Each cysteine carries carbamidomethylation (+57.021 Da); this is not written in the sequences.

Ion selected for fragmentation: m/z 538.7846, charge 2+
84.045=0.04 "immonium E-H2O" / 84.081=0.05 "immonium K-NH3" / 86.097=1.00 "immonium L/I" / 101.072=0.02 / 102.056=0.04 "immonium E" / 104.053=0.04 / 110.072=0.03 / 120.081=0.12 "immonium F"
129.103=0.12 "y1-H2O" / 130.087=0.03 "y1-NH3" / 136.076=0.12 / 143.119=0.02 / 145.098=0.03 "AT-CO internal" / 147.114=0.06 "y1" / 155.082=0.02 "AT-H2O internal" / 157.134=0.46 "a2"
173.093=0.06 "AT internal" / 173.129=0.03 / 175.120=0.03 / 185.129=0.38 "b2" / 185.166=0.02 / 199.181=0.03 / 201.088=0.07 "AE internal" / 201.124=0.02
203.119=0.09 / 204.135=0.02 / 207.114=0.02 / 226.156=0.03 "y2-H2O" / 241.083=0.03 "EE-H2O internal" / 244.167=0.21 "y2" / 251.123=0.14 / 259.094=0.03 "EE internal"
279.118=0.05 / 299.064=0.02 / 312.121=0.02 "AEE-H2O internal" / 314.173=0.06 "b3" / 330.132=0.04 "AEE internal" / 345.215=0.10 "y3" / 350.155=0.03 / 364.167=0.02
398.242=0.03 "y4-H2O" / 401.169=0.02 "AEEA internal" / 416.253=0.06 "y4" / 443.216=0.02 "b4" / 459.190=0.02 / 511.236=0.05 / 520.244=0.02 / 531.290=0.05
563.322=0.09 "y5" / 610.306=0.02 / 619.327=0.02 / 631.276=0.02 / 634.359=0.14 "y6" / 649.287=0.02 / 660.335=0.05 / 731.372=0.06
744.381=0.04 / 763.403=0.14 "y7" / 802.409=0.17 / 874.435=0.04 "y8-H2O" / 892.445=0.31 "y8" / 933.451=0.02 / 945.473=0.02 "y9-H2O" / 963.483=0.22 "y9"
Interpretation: IAEEAFATPK
Match confidence: 99%
Chemical formula: C49H77N11O16 | Precursor mass error: -0.3 ppm | Matched intensity: 76% | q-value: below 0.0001 | Observed mass: 1075.555 Da | Order not shown by the fragments: none

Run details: Conditions of this sample: organism: mouse cecal microbiota; treatment: 100% U-13C glucose labelling; medium: deoxygenated M9 medium with 0.3 g/L sodium thioglycolate; setting: anaerobic incubation. The proteins had been digested by trypsin. Recorded with HCD fragmentation (instrument: Orbitrap Fusion Lumos).